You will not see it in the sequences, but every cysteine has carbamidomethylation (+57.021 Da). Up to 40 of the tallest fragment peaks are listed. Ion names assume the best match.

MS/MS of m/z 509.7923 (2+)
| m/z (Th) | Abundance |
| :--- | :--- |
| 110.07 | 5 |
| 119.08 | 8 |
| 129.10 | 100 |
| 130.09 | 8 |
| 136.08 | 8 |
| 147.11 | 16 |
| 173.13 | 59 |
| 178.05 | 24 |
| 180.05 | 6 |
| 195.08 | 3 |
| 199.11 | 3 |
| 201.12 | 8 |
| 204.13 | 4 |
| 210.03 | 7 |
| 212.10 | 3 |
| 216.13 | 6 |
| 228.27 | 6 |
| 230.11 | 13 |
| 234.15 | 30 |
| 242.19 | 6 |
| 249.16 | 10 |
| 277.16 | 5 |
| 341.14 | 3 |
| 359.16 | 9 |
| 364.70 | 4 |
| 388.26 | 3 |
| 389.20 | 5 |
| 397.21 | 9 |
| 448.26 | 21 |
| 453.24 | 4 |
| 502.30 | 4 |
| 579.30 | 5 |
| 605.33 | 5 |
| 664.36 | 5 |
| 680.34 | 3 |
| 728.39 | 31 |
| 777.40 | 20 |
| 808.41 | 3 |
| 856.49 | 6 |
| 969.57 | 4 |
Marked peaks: y1 = 147.11, y2 = 204.13, y4 = 448.26, y5 = 579.30, y6 = 680.34, y7 = 777.40, y7++ = 389.20, b2 = 242.19, y1-H2O = 129.10, y1-NH3 = 130.09
Interpretation: LKPTMPFGK
Assignment confidence: 70%
Runners-up: IKPTMPFGK, 25%
The I/L forms fit the peaks equally well.
Observed mass: 1017.570 Da
Probable second peptide in the scan: SLTQELKPENAGLK, 3+, precursor 509.95. Ions: b2 = 201.12, y4 = 388.26, y5 = 502.30, y7 = 728.39, y8 = 856.49

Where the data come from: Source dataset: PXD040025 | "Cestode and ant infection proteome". Sample origin: Temnothorax nylanderi. Cleavage enzyme: trypsin. Fragmentation by HCD; spectra measured on Q Exactive HF.